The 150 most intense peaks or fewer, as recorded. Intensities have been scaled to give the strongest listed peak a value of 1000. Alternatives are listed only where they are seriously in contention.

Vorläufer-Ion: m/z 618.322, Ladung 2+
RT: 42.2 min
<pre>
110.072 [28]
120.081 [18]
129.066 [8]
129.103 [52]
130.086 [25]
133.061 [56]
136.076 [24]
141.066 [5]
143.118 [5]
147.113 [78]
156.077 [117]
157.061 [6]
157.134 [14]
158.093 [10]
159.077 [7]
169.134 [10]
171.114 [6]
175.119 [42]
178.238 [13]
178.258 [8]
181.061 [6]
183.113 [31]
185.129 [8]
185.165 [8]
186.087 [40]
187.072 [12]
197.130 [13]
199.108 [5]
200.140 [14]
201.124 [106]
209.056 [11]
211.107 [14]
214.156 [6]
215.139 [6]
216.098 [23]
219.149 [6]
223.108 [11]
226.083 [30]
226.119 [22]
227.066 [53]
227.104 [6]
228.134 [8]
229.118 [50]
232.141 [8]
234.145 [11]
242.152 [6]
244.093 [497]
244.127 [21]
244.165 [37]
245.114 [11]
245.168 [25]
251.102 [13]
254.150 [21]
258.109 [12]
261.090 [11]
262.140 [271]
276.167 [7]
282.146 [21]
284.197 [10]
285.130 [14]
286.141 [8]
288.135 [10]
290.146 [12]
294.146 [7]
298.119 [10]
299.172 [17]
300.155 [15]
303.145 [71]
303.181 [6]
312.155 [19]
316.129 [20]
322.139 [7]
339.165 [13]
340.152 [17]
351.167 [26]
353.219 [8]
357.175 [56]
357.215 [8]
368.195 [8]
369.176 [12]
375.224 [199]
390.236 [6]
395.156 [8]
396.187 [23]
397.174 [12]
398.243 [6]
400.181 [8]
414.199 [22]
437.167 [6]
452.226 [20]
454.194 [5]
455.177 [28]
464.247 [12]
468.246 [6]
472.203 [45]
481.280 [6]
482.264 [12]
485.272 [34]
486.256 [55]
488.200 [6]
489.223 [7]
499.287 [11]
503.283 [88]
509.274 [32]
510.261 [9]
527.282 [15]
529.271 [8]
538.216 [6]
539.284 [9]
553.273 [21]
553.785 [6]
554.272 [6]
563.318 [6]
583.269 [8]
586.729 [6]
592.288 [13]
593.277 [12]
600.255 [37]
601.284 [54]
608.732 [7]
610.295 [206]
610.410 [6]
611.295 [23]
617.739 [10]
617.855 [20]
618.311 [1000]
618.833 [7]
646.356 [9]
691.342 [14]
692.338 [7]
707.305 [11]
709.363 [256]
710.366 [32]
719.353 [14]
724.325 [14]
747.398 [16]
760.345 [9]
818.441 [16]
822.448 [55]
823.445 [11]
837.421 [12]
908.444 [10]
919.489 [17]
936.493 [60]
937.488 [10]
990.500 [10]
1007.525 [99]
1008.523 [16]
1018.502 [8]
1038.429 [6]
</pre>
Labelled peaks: 175.119 is y1 +R, 232.141 is y2 +G, 452.226 is y4 +GY, 553.273 is y5 +T, 610.295 is y6 +G, 709.363 is y7 +V, 822.448 is y8 +I, 936.493 is y9 +N, 1007.525 is y10 +A, 229.118 is b2 +EV, 300.155 is b3 +A, 414.199 is b4 +N, 527.282 is b5 +I, 158.093 is y1-NH3, 592.288 is y6-H2O, 990.500 is y10-NH3, 211.107 is b2-H2O, 282.146 is b3-H2O, 396.187 is b4-H2O, 397.174 is b4-NH3, 509.274 is b5-H2O, 510.261 is b5-NH3, 201.124 is a2, 499.287 is a5, 216.098 is internal GTG, 299.172 is internal ANI, 322.139 is internal TGY, 398.243 is internal VANI, 136.076 is imm(Y), 554.272 is y5 iso1, 611.295 is y6 iso1, 710.366 is y7 iso1, 823.445 is y8 iso1, 1008.523 is y10 iso1
Candidate peptides:
#1 EVANIVGTGYGR (prob. 99%)
Mods: none
Bond coverage: 9 of 11
Source protein: CoA enzyme activase (Moth_1417, Q2RIK9)
Protein positions: 55-66

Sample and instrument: Sample species: Moorella thermoacetica ATCC 39073. Experimental condition: strain: ATCC 39073. Proteins were proteolysed with trypsin. MS/MS on Orbitrap Fusion Lumos, fragmentation by HCD.